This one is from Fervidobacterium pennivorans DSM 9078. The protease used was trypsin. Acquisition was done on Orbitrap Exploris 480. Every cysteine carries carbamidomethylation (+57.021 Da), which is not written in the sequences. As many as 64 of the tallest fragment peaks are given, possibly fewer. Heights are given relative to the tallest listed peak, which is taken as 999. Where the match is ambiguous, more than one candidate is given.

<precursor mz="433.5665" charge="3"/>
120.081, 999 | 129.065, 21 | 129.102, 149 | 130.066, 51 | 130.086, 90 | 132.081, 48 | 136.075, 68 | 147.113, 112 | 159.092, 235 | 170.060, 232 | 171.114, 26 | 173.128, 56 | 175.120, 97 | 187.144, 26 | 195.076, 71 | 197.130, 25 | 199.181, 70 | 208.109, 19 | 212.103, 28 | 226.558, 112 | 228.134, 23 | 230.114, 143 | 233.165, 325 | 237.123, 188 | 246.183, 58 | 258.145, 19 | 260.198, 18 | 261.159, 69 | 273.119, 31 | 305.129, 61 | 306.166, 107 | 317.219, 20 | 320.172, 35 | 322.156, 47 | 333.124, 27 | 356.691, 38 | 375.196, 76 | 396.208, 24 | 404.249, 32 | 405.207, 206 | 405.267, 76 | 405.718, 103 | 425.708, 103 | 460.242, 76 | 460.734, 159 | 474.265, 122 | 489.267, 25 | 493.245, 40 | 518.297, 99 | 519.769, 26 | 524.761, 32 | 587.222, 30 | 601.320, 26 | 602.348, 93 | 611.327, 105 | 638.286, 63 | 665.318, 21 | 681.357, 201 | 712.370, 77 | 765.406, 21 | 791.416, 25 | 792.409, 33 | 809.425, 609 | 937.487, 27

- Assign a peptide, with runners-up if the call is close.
  FLTQPTHVAER - very high, 99%

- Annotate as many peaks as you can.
  m/z 175.120: y1
m/z 375.196: y3
m/z 474.265: y4
m/z 611.327: y5
m/z 306.166: y5++
m/z 712.370: y6
m/z 356.691: y6++
m/z 809.425: y7
m/z 937.487: y8
m/z 519.769: y9++
m/z 261.159: b2
m/z 791.416: y7-H2O
m/z 792.409: y7-NH3
m/z 396.208: y7-H2O++
m/z 460.242: y8-H2O++
m/z 460.734: y8-NH3++
m/z 489.267: b9-H2O++
m/z 233.165: a2
m/z 171.114: internal-VA
m/z 212.103: internal-TQ-H2O
m/z 230.114: internal-TQ
m/z 120.081: imm F

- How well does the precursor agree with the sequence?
  The mass error is -0.2 ppm, as the calculated m/z is 433.5666.